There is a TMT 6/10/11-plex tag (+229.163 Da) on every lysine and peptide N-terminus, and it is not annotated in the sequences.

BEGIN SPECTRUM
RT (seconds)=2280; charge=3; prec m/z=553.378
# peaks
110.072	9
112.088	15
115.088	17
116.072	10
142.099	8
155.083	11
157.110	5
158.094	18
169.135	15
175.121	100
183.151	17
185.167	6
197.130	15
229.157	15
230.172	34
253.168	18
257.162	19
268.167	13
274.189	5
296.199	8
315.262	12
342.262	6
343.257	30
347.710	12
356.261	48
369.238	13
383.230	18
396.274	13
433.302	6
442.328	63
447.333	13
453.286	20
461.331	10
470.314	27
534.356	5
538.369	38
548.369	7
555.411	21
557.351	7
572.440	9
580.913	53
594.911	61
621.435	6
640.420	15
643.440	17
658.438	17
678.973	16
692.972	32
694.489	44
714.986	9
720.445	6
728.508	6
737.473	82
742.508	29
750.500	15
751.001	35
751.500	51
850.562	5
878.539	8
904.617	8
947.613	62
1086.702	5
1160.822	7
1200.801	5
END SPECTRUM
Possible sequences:
1. IVIRPLPGLPVVR - firm
Modified residues: only the fixed ones
Chemical formula: C76[13C]4H141N20[15N]O16
Calculated monoisotopic mass: 1657.0970 Da
Intensity explained: 69%
Bonds covered: 12 of 12
Peak labels: 112.09 (immonium R-NH3), 155.08 (int(PG)), 157.11 (y1-H2O), 158.09 (y1-NH3), 169.14 (int(PV-CO)), 175.12 (y1), 197.13 (int(PV)), 230.17 (whole tag), 257.16 (y2-NH3), 268.17 (int(LPG)), 274.19 (y2), 296.20 (int(PVV)), 315.26 (a1), 343.26 (b1), 356.26 (b4++), 369.24 (y7++), 396.27 (b5-NH3++), 442.33 (b2), 453.29 (y4-NH3), 461.33 (b6++), 470.31 (y4), 538.37 (b8++), 555.41 (b3), 594.91 (b9++), 640.42 (y6), 643.44 (b10++), 658.44 (y12++), 692.97 (b11++), 694.49 (b4-NH3), 720.45 (y7-NH3), 737.47 (y7), 742.51 (b12++), 850.56 (y8), 947.61 (y9)

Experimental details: Digestion of the proteins employed trypsin. Note that fragmentation was by HCD.